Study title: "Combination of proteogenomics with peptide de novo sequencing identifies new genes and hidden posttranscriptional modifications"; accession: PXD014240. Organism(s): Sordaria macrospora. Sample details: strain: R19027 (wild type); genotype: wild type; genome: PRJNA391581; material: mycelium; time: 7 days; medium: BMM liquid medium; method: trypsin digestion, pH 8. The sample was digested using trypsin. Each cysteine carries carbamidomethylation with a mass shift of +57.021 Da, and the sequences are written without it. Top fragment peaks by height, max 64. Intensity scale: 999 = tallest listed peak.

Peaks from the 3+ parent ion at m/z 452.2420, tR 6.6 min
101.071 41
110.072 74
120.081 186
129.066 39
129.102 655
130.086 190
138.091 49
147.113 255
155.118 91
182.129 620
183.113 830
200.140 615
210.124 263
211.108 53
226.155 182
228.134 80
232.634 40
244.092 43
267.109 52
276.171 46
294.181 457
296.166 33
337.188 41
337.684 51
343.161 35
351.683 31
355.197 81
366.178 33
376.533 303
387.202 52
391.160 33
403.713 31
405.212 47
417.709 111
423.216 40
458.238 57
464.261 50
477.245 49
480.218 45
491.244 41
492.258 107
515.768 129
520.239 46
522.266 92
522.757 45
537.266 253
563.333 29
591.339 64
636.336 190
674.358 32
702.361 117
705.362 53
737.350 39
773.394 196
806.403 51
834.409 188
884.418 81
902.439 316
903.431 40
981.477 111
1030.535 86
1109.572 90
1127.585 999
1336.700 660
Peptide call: QVPKEHVNEFK (99%)
Modified residues: none
Elemental formula: C61H95N17O18
Theoretical neutral mass: 1353.7041 Da
Precursor error: +0.1 ppm
Matched intensity: 67%
Source protein: UTP--glucose-1-phosphate uridylyltransferase (SMACR_04810, A0A8S8ZWD4)
Residues: 318-328
Organism: Sordaria macrospora
Precursor neutral mass: 1353.704 Da
Order taken from the database: Q1-V2, N8-E9
Ion assignments: 1127.585 is y9; 129.102 is y1-H2O; 200.140 is a2; 294.181 is y2; 902.439 is y7; 376.533 is y9^3; 210.124 is b2-H2O; 147.113 is y1; 537.266 is y4; 773.394 is y6; 636.336 is y5; 130.086 is y1-NH3; 120.081 is Imm-F; 226.155 is int(PK); 515.768 is y8^2; 702.361 is b6-NH3; 492.258 is int(PKEH); 522.266 is b9-H2O^2; 1109.572 is y9-H2O; 1030.535 is y8; 884.418 is y7-H2O; 355.197 is int(PKE); 228.134 is b2; 110.072 is Imm-H; 458.238 is b8-NH3^2; 211.108 is b2-NH3; 267.109 is int(EH); 387.202 is y6^2; 405.212 is y3-H2O; 520.239 is y4-NH3; 276.171 is y2-H2O; 522.757 is b9-NH3^2; 480.218 is int(EHVN); 244.092 is int(NE); 101.071 is a1; 337.188 is int(PKE-H2O); 343.161 is int(VNE); 391.160 is int(NEF); 366.178 is int(EHV); 351.683 is b6-NH3^2